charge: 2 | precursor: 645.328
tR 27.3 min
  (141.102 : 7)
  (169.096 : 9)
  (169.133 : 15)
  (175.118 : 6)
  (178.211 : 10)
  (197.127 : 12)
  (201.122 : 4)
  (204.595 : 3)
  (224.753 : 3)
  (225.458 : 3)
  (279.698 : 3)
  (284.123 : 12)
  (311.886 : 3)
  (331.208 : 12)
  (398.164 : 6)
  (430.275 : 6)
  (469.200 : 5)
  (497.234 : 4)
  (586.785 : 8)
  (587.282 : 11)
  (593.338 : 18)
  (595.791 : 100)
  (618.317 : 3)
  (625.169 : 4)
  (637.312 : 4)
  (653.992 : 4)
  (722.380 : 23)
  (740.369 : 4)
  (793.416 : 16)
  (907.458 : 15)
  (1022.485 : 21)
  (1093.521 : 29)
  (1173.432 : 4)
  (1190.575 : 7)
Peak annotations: 175.118 (y1); 331.208 (y3); 430.275 (y4); 593.338 (y5); 722.380 (y6); 793.416 (y7); 907.458 (y8); 1022.485 (y9); 1093.521 (y10); 1190.575 (y11); 595.791 (y11(2+)); 197.127 (b2); 497.234 (b5); 586.785 (y11-H2O(2+)); 587.282 (y11-NH3(2+)); 169.133 (a2); 141.102 (PA-CO internal); 169.096 (PA internal); 284.123 (PAD internal); 398.164 (PADN internal); 469.200 (PADNA internal)
Putative peptide: VPADNAEYVGVR
Assignment confidence: confident
Modifications: none; Chemical formula: C56H88N16O19; Explained intensity: 87%; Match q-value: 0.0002; From protein: RNA polymerase-binding transcription factor CarD (carD, A0R561); Residues: 48-59; Taxon: Mycolicibacterium smegmatis

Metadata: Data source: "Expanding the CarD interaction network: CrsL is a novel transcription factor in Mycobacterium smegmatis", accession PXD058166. Sampled organism(s): Mycolicibacterium smegmatis. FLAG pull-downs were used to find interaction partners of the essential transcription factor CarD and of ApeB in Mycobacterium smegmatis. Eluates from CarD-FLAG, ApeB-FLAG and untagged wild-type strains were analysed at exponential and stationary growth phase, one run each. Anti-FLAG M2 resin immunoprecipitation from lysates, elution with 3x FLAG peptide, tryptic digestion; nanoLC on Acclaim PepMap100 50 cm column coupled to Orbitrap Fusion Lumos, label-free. The sample: material: cells; genotype: CarD-FLAG; treatment: anhydrotetracycline induction; dose: 1 ng/mL anhydrotetracycline; time: exponential phase (6 h); medium: Middlebrook 7H9 with 0.2% glycerol and 0.05% Tween 80; extract: anti-FLAG immunoprecipitation eluate. The digestion used trypsin. For these measurements the instrument was Orbitrap Fusion Lumos and fragmentation was done by HCD.